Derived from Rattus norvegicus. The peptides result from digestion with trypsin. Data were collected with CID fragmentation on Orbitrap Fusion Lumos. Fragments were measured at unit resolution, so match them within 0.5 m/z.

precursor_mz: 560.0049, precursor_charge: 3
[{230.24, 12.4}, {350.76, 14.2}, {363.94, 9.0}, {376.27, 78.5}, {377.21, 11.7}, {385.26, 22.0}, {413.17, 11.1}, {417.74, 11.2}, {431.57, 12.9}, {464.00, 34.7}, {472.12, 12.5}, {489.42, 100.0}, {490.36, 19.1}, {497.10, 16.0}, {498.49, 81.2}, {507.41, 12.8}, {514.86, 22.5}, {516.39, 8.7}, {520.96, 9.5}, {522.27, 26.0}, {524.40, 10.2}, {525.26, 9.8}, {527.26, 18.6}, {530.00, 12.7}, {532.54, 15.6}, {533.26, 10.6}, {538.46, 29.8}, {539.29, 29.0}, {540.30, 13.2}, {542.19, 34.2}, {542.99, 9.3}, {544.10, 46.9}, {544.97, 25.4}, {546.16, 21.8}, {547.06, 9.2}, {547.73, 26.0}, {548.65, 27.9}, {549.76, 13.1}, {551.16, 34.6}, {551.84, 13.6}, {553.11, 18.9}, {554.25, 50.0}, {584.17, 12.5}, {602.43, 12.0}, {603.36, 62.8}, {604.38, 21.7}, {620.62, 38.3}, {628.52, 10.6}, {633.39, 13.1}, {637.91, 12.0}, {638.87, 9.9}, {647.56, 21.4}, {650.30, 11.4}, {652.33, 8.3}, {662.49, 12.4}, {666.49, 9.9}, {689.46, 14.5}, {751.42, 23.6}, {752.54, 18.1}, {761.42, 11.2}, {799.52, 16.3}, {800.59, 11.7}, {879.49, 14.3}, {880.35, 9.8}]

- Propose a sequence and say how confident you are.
  - [+229.1629]-FLIPVQTQHPIR: 99%

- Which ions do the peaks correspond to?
  376.27  y6(2+)
385.26  y3
464.00  b6(2+)
514.86  b7(2+)
522.27  y4
538.46  y9(2+)
554.25  parent-H2O(3+)
603.36  b3
604.38  b3 iso1
633.39  y5-NH3
647.56  b9(2+)
650.30  y5
751.42  y6
799.52  b5
879.49  y7
880.35  y7 iso1

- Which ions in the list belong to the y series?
  y3, y4, y5, y6, y7 and y9.